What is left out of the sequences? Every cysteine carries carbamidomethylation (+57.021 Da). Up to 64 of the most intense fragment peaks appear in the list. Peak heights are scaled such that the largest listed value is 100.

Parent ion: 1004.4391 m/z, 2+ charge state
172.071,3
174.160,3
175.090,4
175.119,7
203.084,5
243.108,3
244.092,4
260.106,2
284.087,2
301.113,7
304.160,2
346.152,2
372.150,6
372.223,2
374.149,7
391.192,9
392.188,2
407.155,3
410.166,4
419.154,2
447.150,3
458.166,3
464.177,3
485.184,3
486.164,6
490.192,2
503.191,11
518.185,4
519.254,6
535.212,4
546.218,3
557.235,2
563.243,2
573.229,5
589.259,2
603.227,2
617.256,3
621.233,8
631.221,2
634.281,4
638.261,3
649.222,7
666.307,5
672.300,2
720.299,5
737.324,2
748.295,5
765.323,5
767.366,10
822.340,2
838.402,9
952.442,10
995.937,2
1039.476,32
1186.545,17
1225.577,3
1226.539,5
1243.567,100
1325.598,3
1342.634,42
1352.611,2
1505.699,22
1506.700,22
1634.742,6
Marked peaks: 172.071 internal GN, 175.090 a2, 175.119 y1, 203.084 b2, 243.108 internal AGN, 244.092 internal NE, 260.106 b3, 301.113 internal GNE, 304.160 y2, 346.152 a4, 372.150 internal AGNE, 374.149 b4, 391.192 y3, 407.155 internal NEY, 464.177 internal GNEY, 485.184 b5-H2O, 486.164 b5-NH3, 503.191 b5, 519.254 y4, 649.222 b6-NH3, 737.324 a7, 748.295 b7-NH3, 765.323 b7, 767.366 y6, 822.340 b8, 838.402 y7, 952.442 y8, 995.937 precursor-NH3^2, 1039.476 y9, 1186.545 y10, 1226.539 y11-NH3, 1243.567 y11, 1325.598 y12-NH3, 1342.634 y12, 1505.699 y13, 1506.700 y13 iso1, 1634.742 y14
Candidates:
- MAGNEYVGFSNATFQSER	near certain, 99%
PTMs: none
Calculated mass: 2006.8792 Da
Explained intensity: 83%
Cleavages seen: 15 of 17
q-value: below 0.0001
Neutral mass: 2006.864 Da
Order not shown by the fragments: M1-A2, T13-F14

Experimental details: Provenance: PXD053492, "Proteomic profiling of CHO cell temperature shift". The biological source of the sample is Cricetulus griseus. Peptides were generated by digestion with trypsin. Instrument and fragmentation method: Orbitrap Eclipse, HCD.